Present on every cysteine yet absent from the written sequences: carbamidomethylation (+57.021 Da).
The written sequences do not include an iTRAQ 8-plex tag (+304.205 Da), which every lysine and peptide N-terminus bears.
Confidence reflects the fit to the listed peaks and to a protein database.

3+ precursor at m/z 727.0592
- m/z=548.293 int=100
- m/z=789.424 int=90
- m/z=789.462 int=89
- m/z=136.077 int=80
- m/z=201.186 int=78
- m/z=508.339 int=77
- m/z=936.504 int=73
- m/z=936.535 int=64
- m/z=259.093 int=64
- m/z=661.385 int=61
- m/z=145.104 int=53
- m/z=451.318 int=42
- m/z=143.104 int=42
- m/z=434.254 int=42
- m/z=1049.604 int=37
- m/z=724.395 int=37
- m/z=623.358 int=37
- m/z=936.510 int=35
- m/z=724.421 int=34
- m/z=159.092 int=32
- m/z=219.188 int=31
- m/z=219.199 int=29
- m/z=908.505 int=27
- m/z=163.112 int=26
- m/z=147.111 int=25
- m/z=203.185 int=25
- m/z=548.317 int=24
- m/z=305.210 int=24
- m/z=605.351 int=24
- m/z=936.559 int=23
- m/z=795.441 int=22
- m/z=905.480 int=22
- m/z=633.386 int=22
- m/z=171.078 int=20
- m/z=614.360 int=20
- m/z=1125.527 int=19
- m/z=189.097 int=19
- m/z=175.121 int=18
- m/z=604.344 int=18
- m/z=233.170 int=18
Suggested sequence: ENIQFIFSTATDGK (confidence 99%)
Modifications: only the fixed ones
Molecular formula: C84[13C]14H155N23[15N]2O30
Calculated monoisotopic mass: 2178.1782 Da
Backbone bonds with an ion: 10 of 13
Observed mass: 2178.156 Da
Stretches of unproven order: Q4-F5, F7-T9
Peak identities:
305.210,tag ion
434.254,b1+
451.318,y1+
508.339,y2+
548.293,b2+
605.351,y3-H2O+
623.358,y3+
633.386,a3+
661.385,b3+
724.421,y4+
795.441,y5+
936.510,b5+
1049.604,b6+

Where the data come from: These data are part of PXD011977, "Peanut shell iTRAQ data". The biological material was derived from Arachis hypogaea. Sample conditions: run type: fraction series; material: shell; extract: high-pH reversed-phase peptide fraction; itraq channels: mixed treatment conditions. Proteolysis was carried out with trypsin. Spectrometer: TripleTOF 5600.